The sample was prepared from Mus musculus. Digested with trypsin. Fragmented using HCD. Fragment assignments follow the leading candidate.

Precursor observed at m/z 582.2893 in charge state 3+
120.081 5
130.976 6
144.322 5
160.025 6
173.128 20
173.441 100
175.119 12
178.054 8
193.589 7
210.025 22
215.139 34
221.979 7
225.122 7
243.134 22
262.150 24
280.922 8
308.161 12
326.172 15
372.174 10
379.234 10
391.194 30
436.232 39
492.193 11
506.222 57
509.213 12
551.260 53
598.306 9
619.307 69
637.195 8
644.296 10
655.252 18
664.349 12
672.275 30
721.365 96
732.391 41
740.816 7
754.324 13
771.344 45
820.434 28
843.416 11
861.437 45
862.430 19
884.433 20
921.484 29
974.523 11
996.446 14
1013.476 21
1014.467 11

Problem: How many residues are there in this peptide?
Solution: Peptide length = 14 residues.

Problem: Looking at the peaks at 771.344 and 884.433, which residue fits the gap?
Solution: The interval measures 113.089 and matches leucine or isoleucine (L/I), residue mass 113.084.

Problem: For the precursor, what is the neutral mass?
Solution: Evaluating 3 × (m/z − 1.00728) gives 1743.846 Da.

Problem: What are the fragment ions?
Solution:
175.119 y1+
262.150 y2+
391.194 y3+
506.222 y4+
619.307 y5+
732.391 y6+
861.437 y7+
974.523 y8+
509.213 b4+
672.275 b5+
771.344 b6+
884.433 b7+
1013.476 b8+
843.416 y7-H2O+
492.193 b4-NH3+
655.252 b5-NH3+
754.324 b6-NH3+
996.446 b8-NH3+
215.139 internal IE-CO
243.134 internal IE

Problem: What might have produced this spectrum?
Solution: {"QDHQYVIEILDESR": "99%"}

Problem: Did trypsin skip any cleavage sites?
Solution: There are none.